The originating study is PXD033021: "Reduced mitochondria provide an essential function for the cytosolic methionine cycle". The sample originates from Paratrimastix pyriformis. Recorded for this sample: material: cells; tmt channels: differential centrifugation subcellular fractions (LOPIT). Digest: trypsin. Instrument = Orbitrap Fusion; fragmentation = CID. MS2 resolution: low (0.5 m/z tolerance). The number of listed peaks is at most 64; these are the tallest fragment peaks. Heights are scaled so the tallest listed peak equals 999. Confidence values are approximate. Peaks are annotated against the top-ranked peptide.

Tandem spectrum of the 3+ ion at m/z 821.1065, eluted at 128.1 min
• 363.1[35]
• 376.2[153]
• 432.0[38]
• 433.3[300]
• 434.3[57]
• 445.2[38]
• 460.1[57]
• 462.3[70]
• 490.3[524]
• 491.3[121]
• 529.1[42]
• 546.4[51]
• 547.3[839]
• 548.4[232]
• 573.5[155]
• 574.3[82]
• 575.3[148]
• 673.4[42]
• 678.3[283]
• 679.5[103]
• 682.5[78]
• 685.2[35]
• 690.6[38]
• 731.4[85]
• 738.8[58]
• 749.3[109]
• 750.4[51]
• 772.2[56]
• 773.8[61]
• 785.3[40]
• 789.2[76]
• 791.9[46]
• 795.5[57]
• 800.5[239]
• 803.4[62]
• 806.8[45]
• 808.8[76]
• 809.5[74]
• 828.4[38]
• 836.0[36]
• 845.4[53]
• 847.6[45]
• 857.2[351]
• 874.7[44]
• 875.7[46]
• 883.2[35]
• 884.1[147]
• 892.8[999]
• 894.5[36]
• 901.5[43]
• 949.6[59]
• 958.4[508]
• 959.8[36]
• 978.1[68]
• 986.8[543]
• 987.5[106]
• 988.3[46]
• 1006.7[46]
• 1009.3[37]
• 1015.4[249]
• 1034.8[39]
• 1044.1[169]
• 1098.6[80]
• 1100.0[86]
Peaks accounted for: {"y1": 376.2, "y2": 433.3, "y2 M+1": 434.3, "b4": 445.2, "y3": 490.3, "y3 M+1": 491.3, "b5": 546.4, "y4": 547.3, "y4 M+1": 548.4, "y10 2+": 575.3, "y5": 678.3, "y12 2+": 682.5, "b7": 731.4, "y6": 749.3, "y6 M+1": 750.4, "b9": 845.4, "b18 2+": 857.2, "b19 2+": 892.8, "y18 2+": 901.5, "y19 2+ or b20 2+": 958.4, "b21 2+": 986.8, "b22 2+": 1015.4, "b12": 1098.6}
Top hit: MTIVTNAGGPGVLTTDALAMGGGK[TMT6plex] 0.99
Molecular formula: C102[13C]4H182N27[15N]O34S2
Share of listed intensity explained: 69%
Bonds covered: 13 of 23
Organism: Paratrimastix pyriformis
Neutral mass: 2460.298 Da